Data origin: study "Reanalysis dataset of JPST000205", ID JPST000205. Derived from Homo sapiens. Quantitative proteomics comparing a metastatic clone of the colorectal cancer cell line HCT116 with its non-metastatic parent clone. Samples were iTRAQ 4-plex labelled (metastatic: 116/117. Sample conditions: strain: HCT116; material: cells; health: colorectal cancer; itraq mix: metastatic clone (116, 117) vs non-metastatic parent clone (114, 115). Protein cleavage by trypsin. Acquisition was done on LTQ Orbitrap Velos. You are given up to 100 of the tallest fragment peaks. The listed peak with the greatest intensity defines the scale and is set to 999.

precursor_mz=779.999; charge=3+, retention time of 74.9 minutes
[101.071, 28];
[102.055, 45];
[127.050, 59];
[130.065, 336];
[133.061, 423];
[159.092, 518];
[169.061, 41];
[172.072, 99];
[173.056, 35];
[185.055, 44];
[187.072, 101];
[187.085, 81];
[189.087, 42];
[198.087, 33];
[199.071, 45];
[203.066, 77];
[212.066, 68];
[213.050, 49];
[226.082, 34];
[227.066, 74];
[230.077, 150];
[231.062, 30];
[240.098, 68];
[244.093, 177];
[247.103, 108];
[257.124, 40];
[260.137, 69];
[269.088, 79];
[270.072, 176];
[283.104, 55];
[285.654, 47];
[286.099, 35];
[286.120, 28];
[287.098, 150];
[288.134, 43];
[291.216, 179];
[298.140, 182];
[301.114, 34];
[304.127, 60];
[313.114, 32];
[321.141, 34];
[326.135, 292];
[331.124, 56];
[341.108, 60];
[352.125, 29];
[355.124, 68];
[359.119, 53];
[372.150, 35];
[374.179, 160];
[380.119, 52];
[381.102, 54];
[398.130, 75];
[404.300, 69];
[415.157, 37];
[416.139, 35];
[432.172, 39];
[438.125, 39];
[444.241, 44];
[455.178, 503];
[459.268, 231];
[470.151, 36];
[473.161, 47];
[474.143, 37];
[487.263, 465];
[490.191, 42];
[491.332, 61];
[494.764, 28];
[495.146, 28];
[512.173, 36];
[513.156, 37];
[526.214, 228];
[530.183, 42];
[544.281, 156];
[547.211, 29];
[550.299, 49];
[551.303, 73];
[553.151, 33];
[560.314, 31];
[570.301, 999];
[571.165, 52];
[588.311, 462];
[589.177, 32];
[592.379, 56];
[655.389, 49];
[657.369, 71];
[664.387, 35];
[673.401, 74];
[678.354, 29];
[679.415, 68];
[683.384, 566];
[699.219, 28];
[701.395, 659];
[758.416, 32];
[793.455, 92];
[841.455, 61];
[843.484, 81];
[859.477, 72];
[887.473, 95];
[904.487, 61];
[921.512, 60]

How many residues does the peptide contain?
A total of 20 residues.

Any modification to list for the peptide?
Modified: yes (an iTRAQ 4-plex tag on the N-terminus).

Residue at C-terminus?
That is asparagine (N).

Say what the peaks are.
570.301 [b4-H2O] | 701.395 [b5] | 683.384 [b5-H2O] | 159.092 [imm. W] | 487.263 [b3] | 588.311 [b4] | 133.061 [y1] | 459.268 [a3] | 244.093 [internal-DQ] | 374.179 [b2] | 230.077 [y2-NH3] | 287.098 [y3-NH3] | 247.103 [y2] | 187.072 [internal-GE] | 172.072 [internal-GN] | 887.473 [b6] | 203.066 [internal-SD] | 673.401 [a5] | 859.477 [a6] | 260.137 [b1] | 304.127 [y3] | 331.124 [internal-SDQ] | 283.104 [internal-EGN-H2O] | 359.119 [internal-QDD] | 473.161 [y5-NH3] | 102.055 [imm. E] | 185.055 [internal-SD-H2O] | 288.134 [internal-WT] | 189.087 [internal-TS] | 530.183 [y6-NH3] | 490.191 [y5] | 169.061 [internal-GE-H2O] | 257.124 [internal-QQ] | 432.172 [internal-TSDQ] | 474.143 [internal-QDDD] | 415.157 [y4-H2O] | 416.139 [y4-NH3] | 173.056 [internal-DG] | 372.150 [internal-DQQ] | 301.114 [internal-EGN] | 313.114 [internal-SDQ-H2O] | 560.314 [a4] | 231.062 [internal-DD] | 547.211 [y6] | 101.071 [imm. Q]

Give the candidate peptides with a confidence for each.
[+144.1021]-DNLTLWTSDQQDDDGGEGNN
Confidence: 0.99

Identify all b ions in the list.
b1, b2, b3, b4, b5 and b6.